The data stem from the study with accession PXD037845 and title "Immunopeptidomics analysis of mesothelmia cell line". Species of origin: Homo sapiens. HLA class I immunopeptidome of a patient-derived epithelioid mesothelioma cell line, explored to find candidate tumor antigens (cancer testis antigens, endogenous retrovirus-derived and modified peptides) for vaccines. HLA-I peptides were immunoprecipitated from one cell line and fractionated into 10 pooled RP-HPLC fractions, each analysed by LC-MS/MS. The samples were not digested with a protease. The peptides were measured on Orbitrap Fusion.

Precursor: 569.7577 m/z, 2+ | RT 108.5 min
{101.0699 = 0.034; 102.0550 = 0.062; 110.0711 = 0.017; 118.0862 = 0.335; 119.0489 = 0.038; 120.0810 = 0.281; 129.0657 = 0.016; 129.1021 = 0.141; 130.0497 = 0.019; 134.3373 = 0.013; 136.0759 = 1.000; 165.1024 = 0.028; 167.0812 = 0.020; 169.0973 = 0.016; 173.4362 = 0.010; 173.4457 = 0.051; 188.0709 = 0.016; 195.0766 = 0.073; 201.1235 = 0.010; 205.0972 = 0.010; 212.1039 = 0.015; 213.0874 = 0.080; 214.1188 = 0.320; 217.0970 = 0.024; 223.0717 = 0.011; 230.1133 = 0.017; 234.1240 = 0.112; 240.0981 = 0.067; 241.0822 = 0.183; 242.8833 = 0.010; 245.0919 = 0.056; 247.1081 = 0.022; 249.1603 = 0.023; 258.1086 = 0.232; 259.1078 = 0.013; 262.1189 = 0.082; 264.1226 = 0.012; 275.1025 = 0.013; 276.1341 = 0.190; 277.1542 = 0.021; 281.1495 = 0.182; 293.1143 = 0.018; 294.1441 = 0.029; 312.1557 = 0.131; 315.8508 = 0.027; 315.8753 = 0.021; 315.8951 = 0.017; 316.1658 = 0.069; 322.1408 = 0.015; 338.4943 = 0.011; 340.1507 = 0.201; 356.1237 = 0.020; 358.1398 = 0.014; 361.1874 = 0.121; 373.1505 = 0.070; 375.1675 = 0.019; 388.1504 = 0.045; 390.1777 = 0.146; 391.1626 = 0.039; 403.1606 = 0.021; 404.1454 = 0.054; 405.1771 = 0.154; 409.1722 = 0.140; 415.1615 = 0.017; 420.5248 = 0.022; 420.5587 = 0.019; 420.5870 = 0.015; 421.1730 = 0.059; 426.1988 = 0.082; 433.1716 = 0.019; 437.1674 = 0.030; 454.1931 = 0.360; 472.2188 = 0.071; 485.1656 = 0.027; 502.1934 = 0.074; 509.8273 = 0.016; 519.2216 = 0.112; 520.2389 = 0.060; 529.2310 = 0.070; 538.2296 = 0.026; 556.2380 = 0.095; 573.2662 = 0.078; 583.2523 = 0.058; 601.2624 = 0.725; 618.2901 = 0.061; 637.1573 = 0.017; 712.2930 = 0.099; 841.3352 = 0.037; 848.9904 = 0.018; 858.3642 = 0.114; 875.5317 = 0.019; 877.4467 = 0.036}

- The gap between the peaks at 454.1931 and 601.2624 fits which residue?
  They sit 147.0693 apart, and that matches phenylalanine (F) (residue mass 147.0684).

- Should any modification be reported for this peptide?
  Yes. Mods: cyclisation to pyroglutamate on the N-terminus.

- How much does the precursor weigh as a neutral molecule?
  Take the m/z, subtract 1.00728, multiply what remains by 2, and you get 1137.501 Da.

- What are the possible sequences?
  [-17.0265]-QEVNFQEYV
Chance of being right: 0.99

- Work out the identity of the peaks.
  imm Q 101.07 | imm E 102.06 | y1 118.09 | imm F 120.08 | imm Y 136.08 | a2 213.09 | int VN 214.12 | b2-H2O 223.07 | int QE-CO 230.11 | int NF-CO 234.12 | int QE-H2O 240.10 | b2 241.08 | int QE 258.11 | int NF 262.12 | int EY-H2O 275.10 | int FQ 276.13 | y2 281.15 | int EY 293.11 | a3 312.16 | b3-H2O 322.14 | b3 340.15 | int VNF 361.19 | int NFQ 390.18 | int QEY-H2O 403.16 | int FQE 405.18 | int QEY 421.17 | a4 426.20 | b4-NH3 437.17 | b4 454.19 | int NFQE 519.22 | y4-H2O 520.24 | a5 573.27 | b5-H2O 583.25 | b5 601.26 | b6-NH3 712.29 | b7-NH3 841.34 | b7 858.36

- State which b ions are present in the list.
  b2, b3, b4, b5 and b7.